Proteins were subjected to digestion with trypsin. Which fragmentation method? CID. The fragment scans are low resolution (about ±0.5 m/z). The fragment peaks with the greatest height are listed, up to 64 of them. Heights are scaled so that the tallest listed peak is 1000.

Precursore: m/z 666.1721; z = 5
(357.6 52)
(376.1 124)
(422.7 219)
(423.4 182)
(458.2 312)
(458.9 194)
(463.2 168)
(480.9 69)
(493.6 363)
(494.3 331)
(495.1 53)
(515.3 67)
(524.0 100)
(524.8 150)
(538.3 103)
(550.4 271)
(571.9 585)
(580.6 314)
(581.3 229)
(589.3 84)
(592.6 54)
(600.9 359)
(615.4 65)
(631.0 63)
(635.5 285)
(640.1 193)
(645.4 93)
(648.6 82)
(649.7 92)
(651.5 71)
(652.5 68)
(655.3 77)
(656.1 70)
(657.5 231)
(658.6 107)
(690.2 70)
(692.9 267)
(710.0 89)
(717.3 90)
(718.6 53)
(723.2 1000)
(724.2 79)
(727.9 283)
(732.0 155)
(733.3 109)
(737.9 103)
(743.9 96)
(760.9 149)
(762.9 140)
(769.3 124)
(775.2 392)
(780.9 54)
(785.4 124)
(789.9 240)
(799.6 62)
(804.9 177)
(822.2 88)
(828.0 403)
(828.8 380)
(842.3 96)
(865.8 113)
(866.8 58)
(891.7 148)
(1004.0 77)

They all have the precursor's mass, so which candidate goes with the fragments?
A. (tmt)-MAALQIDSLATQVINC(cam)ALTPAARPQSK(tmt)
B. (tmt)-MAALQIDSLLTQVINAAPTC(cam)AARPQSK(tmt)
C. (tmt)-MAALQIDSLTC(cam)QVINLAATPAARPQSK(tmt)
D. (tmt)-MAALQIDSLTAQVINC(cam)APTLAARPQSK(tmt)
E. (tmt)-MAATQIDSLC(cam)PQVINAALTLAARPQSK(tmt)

Answer: E
Matches (b and y ions) = 10 for A, 9 for B, 10 for C, 11 for D and 20 for E.

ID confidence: almost certain, 99%
Identified fragments: 376.1 [y1] | 458.2 [y6^2] | 463.2 [y2] | 550.4 [y8^2] | 600.9 [y9^2] | 657.5 [y10^2] | 723.2 [y18^3] | 760.9 [y19^3] | 785.4 [y13^2] | 842.3 [y14^2] | 891.7 [y15^2] | 1004.0 [y17^2]